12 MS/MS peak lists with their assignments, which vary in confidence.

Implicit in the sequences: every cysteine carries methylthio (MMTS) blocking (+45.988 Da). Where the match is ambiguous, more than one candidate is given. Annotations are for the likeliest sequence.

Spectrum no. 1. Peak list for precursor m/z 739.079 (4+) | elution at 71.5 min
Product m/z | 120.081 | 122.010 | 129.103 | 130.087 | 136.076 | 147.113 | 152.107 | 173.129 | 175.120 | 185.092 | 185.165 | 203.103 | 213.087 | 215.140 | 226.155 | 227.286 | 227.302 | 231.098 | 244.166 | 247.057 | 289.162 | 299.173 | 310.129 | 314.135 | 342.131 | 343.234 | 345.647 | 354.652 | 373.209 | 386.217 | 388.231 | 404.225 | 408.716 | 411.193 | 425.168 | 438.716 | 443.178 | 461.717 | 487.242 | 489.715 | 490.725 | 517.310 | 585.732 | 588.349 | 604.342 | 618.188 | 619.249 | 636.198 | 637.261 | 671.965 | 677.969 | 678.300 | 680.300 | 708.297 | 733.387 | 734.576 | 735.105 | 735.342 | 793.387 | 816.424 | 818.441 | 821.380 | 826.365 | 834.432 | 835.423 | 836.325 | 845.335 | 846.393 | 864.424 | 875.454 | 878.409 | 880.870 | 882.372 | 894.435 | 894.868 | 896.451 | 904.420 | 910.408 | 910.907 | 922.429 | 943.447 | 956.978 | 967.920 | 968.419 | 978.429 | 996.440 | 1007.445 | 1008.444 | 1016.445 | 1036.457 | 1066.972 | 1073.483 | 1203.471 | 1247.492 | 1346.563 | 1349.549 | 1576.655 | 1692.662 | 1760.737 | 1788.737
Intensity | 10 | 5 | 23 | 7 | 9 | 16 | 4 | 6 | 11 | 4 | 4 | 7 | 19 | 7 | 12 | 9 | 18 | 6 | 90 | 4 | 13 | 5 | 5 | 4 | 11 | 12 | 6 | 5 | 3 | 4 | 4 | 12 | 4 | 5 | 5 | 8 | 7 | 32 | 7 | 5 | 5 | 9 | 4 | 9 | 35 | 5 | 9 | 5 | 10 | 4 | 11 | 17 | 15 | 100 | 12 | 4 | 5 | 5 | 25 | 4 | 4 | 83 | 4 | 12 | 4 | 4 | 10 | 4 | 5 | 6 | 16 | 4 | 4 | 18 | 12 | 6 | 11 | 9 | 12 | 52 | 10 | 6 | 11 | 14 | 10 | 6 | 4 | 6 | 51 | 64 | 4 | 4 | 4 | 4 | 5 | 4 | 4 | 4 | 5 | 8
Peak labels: nothing assigned
Best match: unassigned

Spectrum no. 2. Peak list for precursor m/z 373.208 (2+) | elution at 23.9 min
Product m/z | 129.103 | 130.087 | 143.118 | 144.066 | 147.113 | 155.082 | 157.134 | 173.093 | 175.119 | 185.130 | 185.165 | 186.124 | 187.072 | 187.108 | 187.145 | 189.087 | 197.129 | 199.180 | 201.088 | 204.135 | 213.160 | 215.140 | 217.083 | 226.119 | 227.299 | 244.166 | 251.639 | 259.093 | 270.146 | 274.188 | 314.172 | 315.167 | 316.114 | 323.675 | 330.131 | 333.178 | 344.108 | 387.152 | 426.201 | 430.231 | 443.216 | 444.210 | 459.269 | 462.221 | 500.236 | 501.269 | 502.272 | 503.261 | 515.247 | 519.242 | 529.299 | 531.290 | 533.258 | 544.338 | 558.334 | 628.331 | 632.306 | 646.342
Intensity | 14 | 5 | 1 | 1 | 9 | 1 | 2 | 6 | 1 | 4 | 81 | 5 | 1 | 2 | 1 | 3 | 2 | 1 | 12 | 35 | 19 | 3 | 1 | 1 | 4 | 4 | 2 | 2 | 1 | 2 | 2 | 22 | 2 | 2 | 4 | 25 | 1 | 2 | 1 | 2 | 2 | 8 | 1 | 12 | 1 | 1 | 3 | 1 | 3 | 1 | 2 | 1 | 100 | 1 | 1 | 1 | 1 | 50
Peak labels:
129.103: y1-H2O
130.087: y1-NH3
147.113: y1
157.134: internal LA-CO
173.093: internal AE-CO
185.130: internal LA
185.165: a2
186.124: y2-H2O
187.072: internal EG
187.108: y2-NH3
201.088: internal AE
204.135: y2
213.160: b2
259.093: internal EE
314.172: internal LAE
315.167: y3-H2O
316.114: internal EEG
323.675: y6^2+
330.131: internal AEE
333.178: y3
387.152: internal AEEG
443.216: internal LAEE
444.210: y4-H2O
462.221: y4
515.247: y5-H2O
533.258: y5
628.331: y6-H2O
646.342: y6
Best match: VLAEEGK, 95%

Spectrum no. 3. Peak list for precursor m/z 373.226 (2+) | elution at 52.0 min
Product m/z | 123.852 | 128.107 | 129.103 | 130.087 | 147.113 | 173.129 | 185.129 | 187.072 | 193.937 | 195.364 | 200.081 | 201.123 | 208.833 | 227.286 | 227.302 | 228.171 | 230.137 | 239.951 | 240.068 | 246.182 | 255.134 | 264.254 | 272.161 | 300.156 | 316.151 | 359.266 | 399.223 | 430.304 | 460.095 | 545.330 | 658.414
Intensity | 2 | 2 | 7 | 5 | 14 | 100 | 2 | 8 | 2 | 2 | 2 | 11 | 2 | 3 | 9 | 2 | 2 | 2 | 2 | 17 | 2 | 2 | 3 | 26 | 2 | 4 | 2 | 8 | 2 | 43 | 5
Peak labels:
129.103: y1-H2O
130.087: y1-NH3
147.113: y1
173.129: a2
185.129: internal AL
187.072: internal DA
201.123: b2
228.171: y2-H2O
246.182: y2
300.156: internal LDA
316.151: b3
359.266: y3
399.223: internal DALV
430.304: y4
545.330: y5
658.414: y6
Best match: SLDALVK, 95%

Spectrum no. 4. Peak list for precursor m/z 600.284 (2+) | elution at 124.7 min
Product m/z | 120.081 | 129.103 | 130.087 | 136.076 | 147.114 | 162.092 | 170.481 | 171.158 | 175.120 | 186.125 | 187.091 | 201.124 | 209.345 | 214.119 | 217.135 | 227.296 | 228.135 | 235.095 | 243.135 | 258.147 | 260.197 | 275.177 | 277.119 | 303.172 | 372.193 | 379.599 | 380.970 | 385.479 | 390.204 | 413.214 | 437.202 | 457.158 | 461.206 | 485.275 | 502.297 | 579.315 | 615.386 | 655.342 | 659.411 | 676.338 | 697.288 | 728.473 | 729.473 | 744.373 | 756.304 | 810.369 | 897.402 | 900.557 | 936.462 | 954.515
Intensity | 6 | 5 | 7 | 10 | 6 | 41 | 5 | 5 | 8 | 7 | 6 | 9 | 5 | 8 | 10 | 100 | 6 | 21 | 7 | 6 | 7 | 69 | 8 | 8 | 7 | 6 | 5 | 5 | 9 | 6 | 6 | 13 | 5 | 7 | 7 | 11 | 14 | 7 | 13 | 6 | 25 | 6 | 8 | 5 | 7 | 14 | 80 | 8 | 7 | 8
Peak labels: nothing assigned
Best match: none found

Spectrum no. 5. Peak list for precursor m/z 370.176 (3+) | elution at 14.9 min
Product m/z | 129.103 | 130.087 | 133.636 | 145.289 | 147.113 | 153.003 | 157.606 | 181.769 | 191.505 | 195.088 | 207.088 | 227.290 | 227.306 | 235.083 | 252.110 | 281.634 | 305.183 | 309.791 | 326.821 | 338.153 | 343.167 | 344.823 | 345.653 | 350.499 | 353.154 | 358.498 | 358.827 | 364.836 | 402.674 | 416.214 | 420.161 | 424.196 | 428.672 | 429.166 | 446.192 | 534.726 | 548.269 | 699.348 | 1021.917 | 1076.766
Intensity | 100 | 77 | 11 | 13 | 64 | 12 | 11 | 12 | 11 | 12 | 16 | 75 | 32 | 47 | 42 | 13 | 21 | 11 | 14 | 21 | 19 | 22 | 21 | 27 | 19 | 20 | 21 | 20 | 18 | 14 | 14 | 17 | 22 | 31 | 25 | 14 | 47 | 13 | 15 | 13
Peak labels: nothing assigned
Best match: unknown

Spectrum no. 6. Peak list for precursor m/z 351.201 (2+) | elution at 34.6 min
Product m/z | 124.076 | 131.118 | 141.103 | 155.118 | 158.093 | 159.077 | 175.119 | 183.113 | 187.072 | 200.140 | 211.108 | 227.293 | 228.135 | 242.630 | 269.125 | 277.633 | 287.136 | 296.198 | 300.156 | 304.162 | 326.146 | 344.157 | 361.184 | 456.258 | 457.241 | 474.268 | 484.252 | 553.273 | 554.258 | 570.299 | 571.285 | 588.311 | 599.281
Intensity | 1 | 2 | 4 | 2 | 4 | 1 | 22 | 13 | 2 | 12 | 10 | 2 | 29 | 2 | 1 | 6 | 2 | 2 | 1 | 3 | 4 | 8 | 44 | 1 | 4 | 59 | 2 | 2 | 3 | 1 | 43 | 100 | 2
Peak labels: nothing assigned
Best match: none found

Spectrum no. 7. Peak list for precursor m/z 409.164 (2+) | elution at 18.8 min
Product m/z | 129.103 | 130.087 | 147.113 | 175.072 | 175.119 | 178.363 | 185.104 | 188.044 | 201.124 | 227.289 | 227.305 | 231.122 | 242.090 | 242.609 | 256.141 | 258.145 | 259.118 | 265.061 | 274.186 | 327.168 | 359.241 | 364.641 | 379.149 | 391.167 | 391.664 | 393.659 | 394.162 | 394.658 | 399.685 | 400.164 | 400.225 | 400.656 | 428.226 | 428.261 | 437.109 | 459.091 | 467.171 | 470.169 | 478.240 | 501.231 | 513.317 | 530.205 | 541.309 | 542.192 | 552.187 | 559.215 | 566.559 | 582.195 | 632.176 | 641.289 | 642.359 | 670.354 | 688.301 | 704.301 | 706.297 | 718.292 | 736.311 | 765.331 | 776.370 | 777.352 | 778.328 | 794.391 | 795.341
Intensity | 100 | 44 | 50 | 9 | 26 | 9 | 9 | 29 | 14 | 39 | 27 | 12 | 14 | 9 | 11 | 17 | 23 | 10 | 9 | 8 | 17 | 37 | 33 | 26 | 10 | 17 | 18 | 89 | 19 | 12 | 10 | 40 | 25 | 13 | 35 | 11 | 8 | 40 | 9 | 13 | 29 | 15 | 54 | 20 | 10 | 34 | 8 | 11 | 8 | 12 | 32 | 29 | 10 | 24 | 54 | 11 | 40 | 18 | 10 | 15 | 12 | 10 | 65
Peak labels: nothing assigned
Best match: unassigned

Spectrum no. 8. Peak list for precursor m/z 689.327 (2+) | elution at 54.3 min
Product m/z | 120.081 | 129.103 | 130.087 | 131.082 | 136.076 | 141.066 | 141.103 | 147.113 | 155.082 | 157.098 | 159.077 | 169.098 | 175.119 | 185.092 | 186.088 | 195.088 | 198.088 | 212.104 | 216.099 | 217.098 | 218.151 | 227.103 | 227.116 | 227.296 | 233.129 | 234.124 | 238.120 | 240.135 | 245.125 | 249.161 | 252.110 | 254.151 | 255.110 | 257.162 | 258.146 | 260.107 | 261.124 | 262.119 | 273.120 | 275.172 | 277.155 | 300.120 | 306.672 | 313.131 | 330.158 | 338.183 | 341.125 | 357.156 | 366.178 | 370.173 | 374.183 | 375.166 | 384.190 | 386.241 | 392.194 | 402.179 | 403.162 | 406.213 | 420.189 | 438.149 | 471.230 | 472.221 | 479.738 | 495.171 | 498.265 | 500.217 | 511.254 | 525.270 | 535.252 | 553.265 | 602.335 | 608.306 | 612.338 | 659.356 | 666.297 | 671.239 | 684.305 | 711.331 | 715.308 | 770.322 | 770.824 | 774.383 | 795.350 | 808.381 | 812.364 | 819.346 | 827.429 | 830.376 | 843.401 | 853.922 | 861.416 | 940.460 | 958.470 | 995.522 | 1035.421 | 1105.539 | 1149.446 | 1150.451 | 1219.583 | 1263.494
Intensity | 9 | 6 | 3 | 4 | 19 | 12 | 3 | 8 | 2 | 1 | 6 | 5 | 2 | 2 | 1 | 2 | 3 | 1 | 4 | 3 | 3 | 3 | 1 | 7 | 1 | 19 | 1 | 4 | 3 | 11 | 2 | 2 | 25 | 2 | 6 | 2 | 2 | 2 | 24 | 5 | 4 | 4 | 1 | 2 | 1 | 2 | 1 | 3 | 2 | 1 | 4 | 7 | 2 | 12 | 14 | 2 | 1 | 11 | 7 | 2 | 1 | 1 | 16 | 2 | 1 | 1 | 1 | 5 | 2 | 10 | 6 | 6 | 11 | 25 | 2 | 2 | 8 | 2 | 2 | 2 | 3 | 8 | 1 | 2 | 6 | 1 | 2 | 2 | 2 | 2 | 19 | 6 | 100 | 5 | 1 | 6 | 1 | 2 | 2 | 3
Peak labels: nothing assigned
Best match: no confident match

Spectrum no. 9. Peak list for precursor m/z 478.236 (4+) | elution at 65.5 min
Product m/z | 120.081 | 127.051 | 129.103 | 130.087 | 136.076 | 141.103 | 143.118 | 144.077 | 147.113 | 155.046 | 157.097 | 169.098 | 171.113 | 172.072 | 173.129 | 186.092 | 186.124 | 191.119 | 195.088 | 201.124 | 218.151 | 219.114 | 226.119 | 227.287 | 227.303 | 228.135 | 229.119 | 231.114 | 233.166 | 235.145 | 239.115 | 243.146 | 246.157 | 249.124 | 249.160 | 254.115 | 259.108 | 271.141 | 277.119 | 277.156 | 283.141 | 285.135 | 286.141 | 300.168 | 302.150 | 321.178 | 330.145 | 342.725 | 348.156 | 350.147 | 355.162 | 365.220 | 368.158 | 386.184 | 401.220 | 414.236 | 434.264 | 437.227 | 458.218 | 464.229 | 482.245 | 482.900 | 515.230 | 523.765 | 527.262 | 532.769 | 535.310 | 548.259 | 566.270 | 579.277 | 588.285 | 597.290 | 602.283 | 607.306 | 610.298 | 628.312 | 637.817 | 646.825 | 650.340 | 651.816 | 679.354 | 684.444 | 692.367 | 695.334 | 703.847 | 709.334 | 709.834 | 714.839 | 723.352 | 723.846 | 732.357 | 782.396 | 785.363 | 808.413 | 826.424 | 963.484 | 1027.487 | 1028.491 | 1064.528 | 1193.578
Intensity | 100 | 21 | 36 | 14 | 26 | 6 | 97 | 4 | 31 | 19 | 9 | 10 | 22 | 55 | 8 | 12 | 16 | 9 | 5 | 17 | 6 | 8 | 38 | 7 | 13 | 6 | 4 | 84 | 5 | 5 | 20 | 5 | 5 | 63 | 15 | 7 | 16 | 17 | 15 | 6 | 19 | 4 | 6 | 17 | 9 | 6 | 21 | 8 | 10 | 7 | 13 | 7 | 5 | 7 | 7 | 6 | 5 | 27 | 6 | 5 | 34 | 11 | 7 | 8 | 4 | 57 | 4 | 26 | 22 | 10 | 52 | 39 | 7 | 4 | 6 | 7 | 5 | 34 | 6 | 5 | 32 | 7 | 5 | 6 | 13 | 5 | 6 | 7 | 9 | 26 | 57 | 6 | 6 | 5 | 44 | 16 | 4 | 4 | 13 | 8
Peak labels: nothing assigned
Best match: no confident match

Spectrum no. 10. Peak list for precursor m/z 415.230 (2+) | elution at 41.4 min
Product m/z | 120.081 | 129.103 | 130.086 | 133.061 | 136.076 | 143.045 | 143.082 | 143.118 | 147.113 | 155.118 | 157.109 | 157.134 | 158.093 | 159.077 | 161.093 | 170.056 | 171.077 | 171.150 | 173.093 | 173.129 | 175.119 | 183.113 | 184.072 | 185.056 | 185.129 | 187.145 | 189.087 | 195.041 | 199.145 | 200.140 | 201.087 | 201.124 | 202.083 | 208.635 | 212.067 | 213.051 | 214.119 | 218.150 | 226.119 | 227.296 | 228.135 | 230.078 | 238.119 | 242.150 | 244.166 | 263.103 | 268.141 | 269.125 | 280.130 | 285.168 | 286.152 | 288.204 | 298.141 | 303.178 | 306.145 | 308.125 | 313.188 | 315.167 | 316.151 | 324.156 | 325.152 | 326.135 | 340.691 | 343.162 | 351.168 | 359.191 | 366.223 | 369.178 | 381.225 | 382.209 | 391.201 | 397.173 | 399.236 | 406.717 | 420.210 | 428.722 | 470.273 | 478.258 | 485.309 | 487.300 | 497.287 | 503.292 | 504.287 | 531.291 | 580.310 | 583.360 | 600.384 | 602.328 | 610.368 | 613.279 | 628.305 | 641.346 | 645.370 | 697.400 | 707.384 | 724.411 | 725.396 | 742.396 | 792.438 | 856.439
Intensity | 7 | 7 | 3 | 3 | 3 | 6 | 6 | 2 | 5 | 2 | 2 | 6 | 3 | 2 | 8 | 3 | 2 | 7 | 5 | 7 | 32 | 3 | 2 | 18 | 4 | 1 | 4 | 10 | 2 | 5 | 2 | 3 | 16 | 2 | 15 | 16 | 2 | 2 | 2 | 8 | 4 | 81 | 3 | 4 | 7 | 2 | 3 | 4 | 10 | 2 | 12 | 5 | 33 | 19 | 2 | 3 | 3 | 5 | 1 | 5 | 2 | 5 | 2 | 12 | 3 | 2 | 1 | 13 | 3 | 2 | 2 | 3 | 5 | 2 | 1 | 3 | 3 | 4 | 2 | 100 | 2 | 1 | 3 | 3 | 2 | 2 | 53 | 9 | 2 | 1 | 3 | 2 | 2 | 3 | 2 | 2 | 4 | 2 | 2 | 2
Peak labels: nothing assigned
Best match: unidentified

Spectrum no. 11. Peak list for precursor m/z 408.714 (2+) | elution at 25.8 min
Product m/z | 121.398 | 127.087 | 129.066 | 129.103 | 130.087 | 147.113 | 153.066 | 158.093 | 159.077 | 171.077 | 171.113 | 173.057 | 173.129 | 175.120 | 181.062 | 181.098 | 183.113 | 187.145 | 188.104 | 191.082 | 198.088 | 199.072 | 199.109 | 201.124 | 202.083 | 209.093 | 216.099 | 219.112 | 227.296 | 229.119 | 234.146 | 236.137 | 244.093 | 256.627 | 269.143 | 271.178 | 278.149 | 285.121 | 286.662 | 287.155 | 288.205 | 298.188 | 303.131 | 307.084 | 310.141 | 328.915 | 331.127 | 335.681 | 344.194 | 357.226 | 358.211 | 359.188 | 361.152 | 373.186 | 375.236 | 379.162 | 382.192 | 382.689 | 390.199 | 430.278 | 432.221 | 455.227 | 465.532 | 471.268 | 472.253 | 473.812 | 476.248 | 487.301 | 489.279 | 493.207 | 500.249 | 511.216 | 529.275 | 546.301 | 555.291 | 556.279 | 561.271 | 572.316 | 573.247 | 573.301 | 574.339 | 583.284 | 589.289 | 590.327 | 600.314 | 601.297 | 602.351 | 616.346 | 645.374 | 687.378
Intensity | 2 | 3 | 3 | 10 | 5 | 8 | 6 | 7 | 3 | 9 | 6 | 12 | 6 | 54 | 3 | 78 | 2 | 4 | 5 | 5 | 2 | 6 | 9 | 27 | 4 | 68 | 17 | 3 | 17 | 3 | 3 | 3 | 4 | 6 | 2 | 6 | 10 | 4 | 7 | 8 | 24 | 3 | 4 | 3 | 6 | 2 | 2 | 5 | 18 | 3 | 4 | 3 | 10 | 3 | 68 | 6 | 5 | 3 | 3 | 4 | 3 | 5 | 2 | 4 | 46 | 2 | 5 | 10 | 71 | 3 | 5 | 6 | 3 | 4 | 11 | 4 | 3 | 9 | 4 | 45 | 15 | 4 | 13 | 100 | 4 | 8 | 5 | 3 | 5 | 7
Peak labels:
158.093: y1-NH3
173.129: internal SL-CO
175.120: y1
183.113: internal SL-H2O
188.104: internal TN-CO
198.088: internal TN-H2O
199.109: a2
201.124: internal SL
202.083: internal NS
209.093: b2-H2O
216.099: internal TN
236.137: y4-H2O^2+
271.178: y2-NH3
285.121: internal TNS-H2O
286.662: y5-H2O^2+
287.155: y5-NH3^2+
288.205: y2
303.131: internal TNS
310.141: b3-H2O
335.681: y6-NH3^2+
344.194: y6^2+
357.226: y3-H2O
358.211: y3-NH3
375.236: y3
471.268: y4-H2O
472.253: y4-NH3
489.279: y4
511.216: b5-H2O
572.316: y5-H2O
573.301: y5-NH3
590.327: y5
687.378: y6
Best match: EPTNSLR, 98%

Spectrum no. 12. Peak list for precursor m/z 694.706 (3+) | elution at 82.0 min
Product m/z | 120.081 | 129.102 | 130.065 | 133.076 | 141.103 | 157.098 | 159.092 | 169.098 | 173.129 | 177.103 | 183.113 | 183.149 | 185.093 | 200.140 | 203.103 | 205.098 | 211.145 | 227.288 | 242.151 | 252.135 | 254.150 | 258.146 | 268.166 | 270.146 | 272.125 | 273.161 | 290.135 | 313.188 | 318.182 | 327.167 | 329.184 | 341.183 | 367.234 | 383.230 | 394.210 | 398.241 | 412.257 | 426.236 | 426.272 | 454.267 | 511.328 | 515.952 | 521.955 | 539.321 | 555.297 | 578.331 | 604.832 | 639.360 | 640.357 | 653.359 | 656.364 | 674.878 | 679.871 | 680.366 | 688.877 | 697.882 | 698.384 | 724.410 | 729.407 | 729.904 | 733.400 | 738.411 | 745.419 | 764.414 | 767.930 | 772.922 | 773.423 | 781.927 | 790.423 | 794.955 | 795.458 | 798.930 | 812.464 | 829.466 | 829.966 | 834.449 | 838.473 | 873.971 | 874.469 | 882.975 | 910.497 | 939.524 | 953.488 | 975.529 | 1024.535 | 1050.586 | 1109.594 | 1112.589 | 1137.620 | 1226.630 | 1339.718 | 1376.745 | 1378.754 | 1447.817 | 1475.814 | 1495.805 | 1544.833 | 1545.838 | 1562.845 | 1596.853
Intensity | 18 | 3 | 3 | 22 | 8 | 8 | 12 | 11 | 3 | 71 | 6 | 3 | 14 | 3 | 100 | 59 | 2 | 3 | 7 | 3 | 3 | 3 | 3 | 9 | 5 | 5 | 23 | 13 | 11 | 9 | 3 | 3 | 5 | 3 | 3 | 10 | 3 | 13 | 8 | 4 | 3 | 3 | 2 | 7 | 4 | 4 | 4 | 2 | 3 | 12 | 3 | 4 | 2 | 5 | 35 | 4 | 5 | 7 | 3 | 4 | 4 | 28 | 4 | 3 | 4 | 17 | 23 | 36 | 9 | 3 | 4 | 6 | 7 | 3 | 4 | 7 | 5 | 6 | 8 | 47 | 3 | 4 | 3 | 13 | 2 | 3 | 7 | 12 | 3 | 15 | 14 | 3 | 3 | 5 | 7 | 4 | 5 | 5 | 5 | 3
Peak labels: nothing assigned
Best match: no peptide assigned

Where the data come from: Sample organism: Arabidopsis thaliana. Seedlings in ½ MS or nitrogen-free ½ MS overnight, 50 µM biotin 1 h; streptavidin pull-down, on-bead trypsin digestion; nanoLC C18 120 min gradient, Orbitrap Exploris 480 DDA with FAIMS (CV −45/−60/−75 V). Conditions of this sample: strain: Col-0; material: seedlings, 7-day-old; extract: streptavidin pull-down of biotinylated proteins, on-bead trypsin digest. Protein digestion was performed with trypsin. Instrument: Orbitrap Exploris 480, HCD.